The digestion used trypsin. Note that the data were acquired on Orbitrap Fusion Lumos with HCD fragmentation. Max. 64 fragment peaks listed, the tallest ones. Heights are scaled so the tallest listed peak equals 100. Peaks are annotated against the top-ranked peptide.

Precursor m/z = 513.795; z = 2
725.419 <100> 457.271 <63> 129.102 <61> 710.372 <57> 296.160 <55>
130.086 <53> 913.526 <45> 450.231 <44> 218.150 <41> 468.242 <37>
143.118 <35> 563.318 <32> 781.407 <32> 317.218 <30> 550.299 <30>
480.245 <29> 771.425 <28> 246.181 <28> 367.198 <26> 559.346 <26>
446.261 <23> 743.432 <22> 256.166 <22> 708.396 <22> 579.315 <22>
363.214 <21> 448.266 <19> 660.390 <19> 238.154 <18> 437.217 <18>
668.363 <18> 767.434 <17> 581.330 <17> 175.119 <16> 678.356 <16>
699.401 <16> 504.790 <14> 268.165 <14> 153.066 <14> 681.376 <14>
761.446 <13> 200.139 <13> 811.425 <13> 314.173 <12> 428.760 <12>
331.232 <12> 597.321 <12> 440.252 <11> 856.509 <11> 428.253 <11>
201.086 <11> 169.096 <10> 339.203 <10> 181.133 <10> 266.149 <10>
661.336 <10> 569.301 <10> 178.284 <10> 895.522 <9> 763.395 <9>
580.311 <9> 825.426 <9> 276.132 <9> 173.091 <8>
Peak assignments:
317.218	y3 +GLK
446.261	y4 +E
559.346	y5 +I
268.165	b2 +[Delta:H(2)C(2)]-LQ
339.203	b3 +A
468.242	b4 +E
581.330	b5 +I
710.372	b6 +E
129.102	y1-H2O
130.086	y1-NH3
428.253	y4-H2O
450.231	b4-H2O
563.318	b5-H2O
440.252	a4
504.790	p-H2O++
296.160	int(AEI-H2O)
314.173	int(AEI)
Suggested sequence: [Delta:H(2)C(2)]-LQAEIEGLK
Confidence: 0.90
Modified residues: an acetaldehyde adduct on the N-terminus | Backbone bonds with an ion: 5 of 8 | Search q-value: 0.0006 | Observed mass: 1025.575 Da